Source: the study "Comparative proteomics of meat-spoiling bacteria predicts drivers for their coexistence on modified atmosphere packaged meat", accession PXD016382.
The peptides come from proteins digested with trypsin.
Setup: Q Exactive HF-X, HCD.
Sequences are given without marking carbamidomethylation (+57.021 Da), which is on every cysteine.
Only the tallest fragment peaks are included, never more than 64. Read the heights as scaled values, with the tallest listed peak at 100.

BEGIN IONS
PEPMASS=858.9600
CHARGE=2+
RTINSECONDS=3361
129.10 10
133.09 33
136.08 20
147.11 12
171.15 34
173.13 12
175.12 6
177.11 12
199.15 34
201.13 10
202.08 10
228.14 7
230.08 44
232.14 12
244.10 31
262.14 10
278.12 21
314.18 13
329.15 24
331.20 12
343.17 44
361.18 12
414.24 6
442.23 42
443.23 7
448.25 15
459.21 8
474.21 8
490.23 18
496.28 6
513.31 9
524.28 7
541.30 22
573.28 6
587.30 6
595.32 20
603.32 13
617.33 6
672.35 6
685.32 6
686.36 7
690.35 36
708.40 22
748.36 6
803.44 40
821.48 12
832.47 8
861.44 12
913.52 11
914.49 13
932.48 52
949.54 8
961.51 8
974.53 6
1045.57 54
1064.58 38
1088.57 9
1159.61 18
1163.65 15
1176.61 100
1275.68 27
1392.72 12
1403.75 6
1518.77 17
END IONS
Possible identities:
1) VVDQVMLELSIEEGR | very strong
Modifications: none
Calculated monoisotopic mass: 1715.8764 Da
Precursor error: +16.9 ppm
Bonds covered: 13 of 14
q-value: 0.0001
Protein match: Alpha-glycerophosphate oxidase (RAK27_15370, A0AAW9JXK7)
Location: 388-402
Neutral mass: 1715.905 Da
Stretches of unproven order: none
Matched peaks: 171.15 (a2), 173.13 (int. LS-28), 175.12 (y1), 199.15 (b2), 201.13 (int. LS), 228.14 (int. QV), 232.14 (y2), 244.10 (int. DQ), 314.18 (b3), 343.17 (int. VDQ), 361.18 (y3), 414.24 (a4), 442.23 (b4), 459.21 (int. SIEE), 474.21 (int. DQVM), 490.23 (y4), 513.31 (a5), 524.28 (b5-17), 541.30 (b5), 603.32 (y5), 672.35 (b6), 690.35 (y6), 803.44 (y7), 932.48 (y8), 1045.57 (y9), 1176.61 (y10), 1275.68 (y11), 1403.75 (y12), 1518.77 (y13)